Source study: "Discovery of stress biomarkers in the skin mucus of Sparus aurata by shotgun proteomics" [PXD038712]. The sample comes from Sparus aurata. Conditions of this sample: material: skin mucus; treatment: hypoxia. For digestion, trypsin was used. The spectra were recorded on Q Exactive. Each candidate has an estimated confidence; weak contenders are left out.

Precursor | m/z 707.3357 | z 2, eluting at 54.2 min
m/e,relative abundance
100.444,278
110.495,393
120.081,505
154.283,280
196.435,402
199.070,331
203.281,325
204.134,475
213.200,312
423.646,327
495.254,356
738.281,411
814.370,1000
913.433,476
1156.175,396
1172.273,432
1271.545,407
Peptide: VDQSAVGFDYQGK - 90%
Modifications: none; Calculated mass: 1412.6572 Da; Error: -0.3 ppm; Matched intensity: 40%; From protein: Cortactin (CTTN, A0A671XRS5); Measured neutral mass: 1412.657 Da
Peak assignments:
mz,ion
120.081,immonium F
204.134,y2
495.254,y4
814.370,y7
913.433,y8